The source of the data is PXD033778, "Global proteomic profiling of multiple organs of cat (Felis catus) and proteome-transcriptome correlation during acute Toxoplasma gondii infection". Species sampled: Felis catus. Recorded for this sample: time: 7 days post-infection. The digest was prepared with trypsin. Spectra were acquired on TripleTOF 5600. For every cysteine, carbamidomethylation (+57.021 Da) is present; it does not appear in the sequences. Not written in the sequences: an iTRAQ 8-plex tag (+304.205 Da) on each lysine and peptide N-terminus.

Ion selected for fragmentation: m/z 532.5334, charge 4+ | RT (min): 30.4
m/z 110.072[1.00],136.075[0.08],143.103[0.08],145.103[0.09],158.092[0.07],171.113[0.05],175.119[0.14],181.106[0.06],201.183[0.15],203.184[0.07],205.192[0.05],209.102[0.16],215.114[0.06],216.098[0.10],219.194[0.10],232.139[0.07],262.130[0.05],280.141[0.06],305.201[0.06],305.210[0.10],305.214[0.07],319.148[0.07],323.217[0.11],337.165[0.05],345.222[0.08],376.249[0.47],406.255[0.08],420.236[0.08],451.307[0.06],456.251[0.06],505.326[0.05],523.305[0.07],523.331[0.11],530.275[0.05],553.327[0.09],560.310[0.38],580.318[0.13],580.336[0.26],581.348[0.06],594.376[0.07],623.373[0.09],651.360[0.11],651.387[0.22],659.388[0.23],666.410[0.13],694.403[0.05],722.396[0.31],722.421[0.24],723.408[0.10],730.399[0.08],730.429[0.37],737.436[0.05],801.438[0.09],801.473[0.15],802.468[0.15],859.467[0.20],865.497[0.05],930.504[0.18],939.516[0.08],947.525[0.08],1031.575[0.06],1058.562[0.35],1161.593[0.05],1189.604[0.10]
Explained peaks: y1 (175.12), y2 (232.14), y3 (345.22), y5 (560.31), y6 (659.39), y7 (730.43), b1 (376.25), b3 (580.34), b4 (651.39), b5 (722.42), b6 (859.47), b7 (930.50), b8 (1058.56), b9 (1189.60), y1-NH3 (158.09), y2-NH3 (215.11), y4-NH3 (456.25), int. AV (171.11), int. AH-CO (181.11), int. AH (209.10), int. SQ (216.10), int. AAH (280.14), H immonium (110.07), intact tag (305.21)
Candidate peptides:
  AFGAAHAQMHAAVSQLGR: 99%
Mods: only the fixed ones | Formula: C85[13C]7H147N30[15N]O25S | Precursor mass error: -3.1 ppm | Bonds covered: 14 of 17 | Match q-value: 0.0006 | Source protein: Promyelocytic leukemia (PML, A0ABI7YN18) | Residues: 249-266 | Precursor neutral mass: 2126.104 Da